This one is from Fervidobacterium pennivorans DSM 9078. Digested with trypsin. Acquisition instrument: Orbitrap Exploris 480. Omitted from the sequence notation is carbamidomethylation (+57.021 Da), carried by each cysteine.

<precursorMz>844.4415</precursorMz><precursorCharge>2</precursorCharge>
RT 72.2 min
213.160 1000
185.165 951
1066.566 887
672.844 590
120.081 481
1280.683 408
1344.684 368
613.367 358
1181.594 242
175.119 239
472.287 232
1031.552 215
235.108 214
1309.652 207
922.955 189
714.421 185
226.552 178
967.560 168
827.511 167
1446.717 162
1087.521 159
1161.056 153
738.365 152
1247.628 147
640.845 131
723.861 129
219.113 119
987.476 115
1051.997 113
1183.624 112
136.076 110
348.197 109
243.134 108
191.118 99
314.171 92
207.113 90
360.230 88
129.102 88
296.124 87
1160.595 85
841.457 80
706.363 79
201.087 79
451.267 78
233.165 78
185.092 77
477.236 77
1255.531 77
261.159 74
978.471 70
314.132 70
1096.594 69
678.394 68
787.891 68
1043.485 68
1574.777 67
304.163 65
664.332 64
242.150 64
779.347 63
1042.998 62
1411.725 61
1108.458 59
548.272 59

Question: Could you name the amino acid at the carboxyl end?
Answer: It is arginine (R).

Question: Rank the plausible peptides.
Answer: IVMPSEGM[Oxidation]LTPIVER, very strong, 99%

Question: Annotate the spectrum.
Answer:
175.12 → y1
304.16 → y2
613.37 → y5
714.42 → y6
1031.55 → y9
1160.60 → y10
1247.63 → y11
1344.68 → y12
672.84 → y12^2
738.37 → y13^2
1574.78 → y14
787.89 → y14^2
213.16 → b2
967.56 → y9-64
1096.59 → y10-64
1183.62 → y11-64
1280.68 → y12-64
640.85 → y12-64^2
664.33 → y12-17^2
1411.73 → y13-64
706.36 → y13-64^2
185.17 → a2
185.09 → PS internal
296.12 → PSE-18 internal
314.13 → PSE internal

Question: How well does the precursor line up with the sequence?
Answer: 0.0 ppm, based on a calculated m/z of 844.4415.

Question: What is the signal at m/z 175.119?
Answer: Identity of m/z 175.119: y1 - the last residue (R), charge 1+.

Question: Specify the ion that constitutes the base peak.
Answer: What appears at m/z 213.160 is b2, namely the first 2 residues (IV), charge 1+.